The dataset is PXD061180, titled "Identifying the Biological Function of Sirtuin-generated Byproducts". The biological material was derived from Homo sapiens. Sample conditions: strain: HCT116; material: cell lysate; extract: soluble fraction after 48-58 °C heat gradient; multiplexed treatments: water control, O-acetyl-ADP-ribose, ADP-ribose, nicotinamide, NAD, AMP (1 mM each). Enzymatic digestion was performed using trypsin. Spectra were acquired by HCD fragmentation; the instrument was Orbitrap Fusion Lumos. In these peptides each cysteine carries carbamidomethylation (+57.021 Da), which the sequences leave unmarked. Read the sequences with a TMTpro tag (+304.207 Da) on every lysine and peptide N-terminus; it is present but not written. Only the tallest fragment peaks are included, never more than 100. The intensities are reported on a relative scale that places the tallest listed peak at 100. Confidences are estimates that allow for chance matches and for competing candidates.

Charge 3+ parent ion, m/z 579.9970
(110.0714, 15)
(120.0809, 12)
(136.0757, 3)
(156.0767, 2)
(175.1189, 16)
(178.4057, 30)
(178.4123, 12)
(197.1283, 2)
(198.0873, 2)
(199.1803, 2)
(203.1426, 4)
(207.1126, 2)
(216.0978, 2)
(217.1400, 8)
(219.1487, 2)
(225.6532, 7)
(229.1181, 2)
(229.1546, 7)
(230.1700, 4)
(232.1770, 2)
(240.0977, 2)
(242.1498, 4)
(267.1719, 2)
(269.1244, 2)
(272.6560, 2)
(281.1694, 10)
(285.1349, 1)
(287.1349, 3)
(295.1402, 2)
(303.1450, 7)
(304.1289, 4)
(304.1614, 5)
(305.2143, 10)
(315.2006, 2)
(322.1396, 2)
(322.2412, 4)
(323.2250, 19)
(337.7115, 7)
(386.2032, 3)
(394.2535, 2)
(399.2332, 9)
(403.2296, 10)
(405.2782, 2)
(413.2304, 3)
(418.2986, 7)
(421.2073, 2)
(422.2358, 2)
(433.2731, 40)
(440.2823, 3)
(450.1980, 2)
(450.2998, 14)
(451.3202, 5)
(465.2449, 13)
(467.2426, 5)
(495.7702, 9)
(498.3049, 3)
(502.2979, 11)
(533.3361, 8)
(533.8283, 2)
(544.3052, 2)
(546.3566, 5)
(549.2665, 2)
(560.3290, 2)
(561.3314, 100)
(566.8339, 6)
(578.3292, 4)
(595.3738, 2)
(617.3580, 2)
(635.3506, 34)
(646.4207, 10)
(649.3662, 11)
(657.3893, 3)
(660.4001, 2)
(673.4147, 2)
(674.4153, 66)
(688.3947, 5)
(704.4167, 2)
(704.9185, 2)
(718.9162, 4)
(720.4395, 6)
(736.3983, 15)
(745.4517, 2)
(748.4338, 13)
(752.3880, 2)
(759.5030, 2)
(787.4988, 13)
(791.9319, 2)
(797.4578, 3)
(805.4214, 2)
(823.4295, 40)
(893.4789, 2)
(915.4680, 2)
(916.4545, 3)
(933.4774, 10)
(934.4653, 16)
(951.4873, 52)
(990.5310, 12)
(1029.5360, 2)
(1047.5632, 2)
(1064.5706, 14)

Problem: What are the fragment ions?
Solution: 120.0809 -> immonium F; 175.1189 -> y1; 198.0873 -> internal QS-H2O; 216.0978 -> internal QS; 229.1181 -> internal VE; 242.1498 -> internal QL; 287.1349 -> y2-NH3; 304.1289 -> internal SSF-H2O; 304.1614 -> y2; 305.2143 -> intact tag; 322.1396 -> internal SSF; 386.2032 -> y3-NH3; 403.2296 -> y3; 405.2782 -> a1; 421.2073 -> internal SSFV; 433.2731 -> b1; 450.1980 -> internal QSSF; 467.2426 -> y8-H2O++; 502.2979 -> y4; 533.3361 -> a2; 544.3052 -> b2-NH3; 561.3314 -> b2; 646.4207 -> a3; 649.3662 -> y5; 657.3893 -> b3-NH3; 674.4153 -> b3; 736.3983 -> y6; 759.5030 -> a4; 787.4988 -> b4; 805.4214 -> y7-H2O; 823.4295 -> y7; 933.4774 -> y8-H2O; 934.4653 -> y8-NH3; 951.4873 -> y8; 1064.5706 -> y9

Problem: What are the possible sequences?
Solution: QQLIQSSFVVER
Confidence: 0.99

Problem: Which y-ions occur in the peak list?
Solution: y1, y2, y3, y4, y5, y6, y7, y8 and y9.